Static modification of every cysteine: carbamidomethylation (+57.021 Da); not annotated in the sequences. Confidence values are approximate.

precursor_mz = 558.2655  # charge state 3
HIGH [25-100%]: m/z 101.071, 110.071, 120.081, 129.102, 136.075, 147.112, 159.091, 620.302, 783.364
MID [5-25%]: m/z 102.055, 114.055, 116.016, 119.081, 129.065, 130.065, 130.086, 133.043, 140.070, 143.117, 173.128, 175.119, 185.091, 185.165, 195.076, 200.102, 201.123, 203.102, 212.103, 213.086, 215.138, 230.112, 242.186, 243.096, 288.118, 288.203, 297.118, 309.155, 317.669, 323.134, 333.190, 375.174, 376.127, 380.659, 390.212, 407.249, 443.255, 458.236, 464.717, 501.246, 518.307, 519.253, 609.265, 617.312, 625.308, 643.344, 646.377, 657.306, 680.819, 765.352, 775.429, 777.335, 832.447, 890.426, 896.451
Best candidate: LKCNTCIYTEGWK [high, 99%]
Molecular formula: C73H113N19O22S2 | Precursor mass error: -0.1 ppm | Matched intensity: 54% | Protein: Prostate and testis expressed protein 4 (PATE4, P0C8F1) | Residues: 23-35 | Taxon: Homo sapiens
Peak assignments:
102.055	immonium E
129.102	y_1-H2O
130.086	y_1-NH3
133.043	immonium C(cam)
136.075	immonium Y
147.112	y_1
159.091	immonium W
242.186	b_2
288.118	int TEG
309.155	b_5++
333.190	y_2
376.127	int CNT
380.659	b_6-NH3++
390.212	y_3
501.246	y_4-H2O
519.253	y_4
617.312	b_5
620.302	y_5
765.352	y_6-H2O
777.335	b_6
783.364	y_6
890.426	b_7
896.451	y_7

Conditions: The sample analysed here came from Homo sapiens. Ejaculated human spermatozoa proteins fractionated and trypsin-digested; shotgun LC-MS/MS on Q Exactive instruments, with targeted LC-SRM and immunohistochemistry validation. Recorded for this sample: material: ejaculated spermatozoa. The peptide ions were fragmented by HCD.